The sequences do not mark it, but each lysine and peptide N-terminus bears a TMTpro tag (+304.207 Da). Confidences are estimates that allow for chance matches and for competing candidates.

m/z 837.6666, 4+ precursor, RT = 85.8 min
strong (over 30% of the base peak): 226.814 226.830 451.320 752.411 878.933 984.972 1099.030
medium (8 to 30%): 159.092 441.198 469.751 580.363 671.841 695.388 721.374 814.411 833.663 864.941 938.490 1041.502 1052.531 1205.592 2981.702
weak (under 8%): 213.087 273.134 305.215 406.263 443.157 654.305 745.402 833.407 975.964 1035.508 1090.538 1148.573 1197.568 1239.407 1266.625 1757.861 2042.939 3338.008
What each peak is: 451.320 y1, 580.363 y2, 695.388 y3, 752.411 y4, 938.490 y5, 469.751 y5^2+, 1052.531 y6, 1266.625 y8, 406.263 b1, 671.841 b10^2+, 721.374 b11^2+, 814.411 b12^2+, 878.933 b13^2+, 984.972 b15^2+, 1041.502 b16^2+, 1099.030 b17^2+, 1148.573 b18^2+, 1205.592 b19^2+, 1035.508 y6-17, 975.964 b15-18^2+, 833.407 precursor-17^4+, 213.087 internal PD, 441.198 internal PDLD, 654.305 internal PDLDVN, 159.092 immonium W, 305.215 whole tag, 833.663 precursor-17^4+ M+1
Best hit: TFGFGAGREDVWEPDLDVNWGDEK
ID confidence: high
Molecular formula: C139[13C]14H221N33[15N]4O47; Monoisotopic mass: 3346.6392 Da; Explained intensity: 81%; Bonds covered: 14 of 23; Order not shown by the fragments: F2-D10, P14-D15

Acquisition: Proteins were proteolysed with trypsin. These spectra were measured on Orbitrap Fusion Lumos.